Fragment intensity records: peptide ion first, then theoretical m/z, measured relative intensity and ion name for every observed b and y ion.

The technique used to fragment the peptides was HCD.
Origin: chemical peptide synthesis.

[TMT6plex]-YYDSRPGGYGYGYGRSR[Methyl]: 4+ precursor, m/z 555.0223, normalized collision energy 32
435.211 : 40 y12+++, 457.732 : 50 b5++, 516.255 : 1000 y14+++, 603.786 : 10 y11++, 652.313 : 70 y12++,
671.324 : 180 b3, 673.322 : 30 b10++, 783.365 : 10 b12++

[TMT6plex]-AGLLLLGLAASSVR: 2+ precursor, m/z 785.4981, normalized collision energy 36
175.119 : 615 y1, 274.187 : 77 y2, 301.207 : 539 b1, 358.229 : 461 b2, 471.313 : 1000 b3,
519.289 : 77 y5, 584.397 : 923 b4, 590.326 : 154 y6, 697.481 : 923 b5, 703.410 : 77 y7,
760.431 : 769 y8, 810.565 : 539 b6, 867.586 : 539 b7, 873.515 : 539 y9, 980.671 : 231 b8,
986.599 : 461 y10, 1051.708 : 154 b9, 1099.683 : 461 y11, 1122.745 : 154 b10, 1212.767 : 77 y12,
1269.789 : 385 y13

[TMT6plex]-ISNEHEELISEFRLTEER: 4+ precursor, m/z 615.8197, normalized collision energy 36
175.119 : 200 y1, 304.162 : 320 y2, 343.254 : 80 b1, 405.719 : 370 b5++, 430.286 : 80 b2,
433.204 : 20 y3, 470.240 : 360 b6++, 475.756 : 370 y7++, 534.252 : 120 y4, 534.762 : 560 b7++,
540.278 : 20 y8++, 544.329 : 290 b3, 591.304 : 230 b8++, 596.636 : 130 y14+++, 605.314 : 20 b13+++,
640.336 : 280 y10++, 643.009 : 10 b14+++, 647.336 : 170 y5, 647.846 : 20 b9++, 673.372 : 1000 b4,
691.362 : 30 b10++, 696.878 : 390 y11++, 706.675 : 50 y17+++, 719.706 : 20 b16+++, 755.883 : 20 b11++,
761.399 : 690 y12++, 762.720 : 20 b17+++, 810.431 : 70 b5, 825.920 : 870 y13++, 894.450 : 120 y14++,
1059.509 : 30 y17++, 1068.516 : 10 b7

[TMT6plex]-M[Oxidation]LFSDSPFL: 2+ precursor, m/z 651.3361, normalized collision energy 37
132.102 : 70 y1, 279.170 : 390 y2, 376.223 : 450 y3, 377.206 : 270 b1, 463.255 : 20 y4,
490.290 : 650 b2, 637.358 : 700 b3, 724.390 : 190 b4, 839.417 : 810 b5, 926.449 : 1000 b6,
1170.570 : 30 b8

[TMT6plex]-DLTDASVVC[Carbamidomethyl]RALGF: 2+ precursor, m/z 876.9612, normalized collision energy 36
166.086 : 40 y1, 223.108 : 40 y2, 345.197 : 680 b1, 458.281 : 220 b2, 559.329 : 160 b3,
563.330 : 40 y5, 673.850 : 190 b10++, 674.356 : 1000 b4, 709.369 : 120 b11++, 723.361 : 70 y6,
745.393 : 160 b5, 765.911 : 100 b12++, 794.422 : 70 b13++, 822.429 : 90 y7, 832.425 : 190 b6,
931.493 : 240 b7, 1008.530 : 100 y9, 1030.562 : 180 b8, 1079.567 : 560 y10, 1194.594 : 70 y11,
1295.641 : 100 y12, 1408.725 : 90 y13

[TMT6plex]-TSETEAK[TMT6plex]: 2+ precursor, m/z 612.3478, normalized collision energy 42
331.218 : 610 b1, 376.276 : 1000 y1, 418.250 : 170 b2, 447.313 : 940 y2, 547.292 : 680 b3,
576.355 : 240 y3, 648.340 : 360 b4, 677.403 : 700 y4, 777.383 : 770 b5, 806.446 : 270 y5,
848.420 : 440 b6, 893.478 : 600 y6

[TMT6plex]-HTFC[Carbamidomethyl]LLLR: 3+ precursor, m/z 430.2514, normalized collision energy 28
175.119 : 250 y1, 184.118 : 110 b1++, 201.147 : 20 y3++, 234.642 : 300 b2++, 257.689 : 20 y4++,
288.203 : 290 y2, 308.176 : 160 b3++, 337.705 : 110 y5++, 367.229 : 570 b1, 388.192 : 450 b4++,
401.287 : 760 y3, 411.239 : 60 y6++, 444.734 : 90 b5++, 461.763 : 10 y7++, 468.277 : 570 b2,
501.276 : 10 b6++, 514.371 : 770 y4, 615.345 : 230 b3, 674.402 : 1000 y5, 775.376 : 80 b4,
821.470 : 120 y6, 888.460 : 30 b5, 922.518 : 10 y7

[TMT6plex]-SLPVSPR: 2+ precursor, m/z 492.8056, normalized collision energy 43
175.119 : 230 y1, 272.172 : 210 y2, 278.166 : 20 y5++, 317.202 : 500 b1, 359.204 : 80 y3,
430.286 : 1000 b2, 458.272 : 30 y4, 527.339 : 100 b3, 555.325 : 280 y5, 626.407 : 280 b4,
668.409 : 80 y6, 713.440 : 150 b5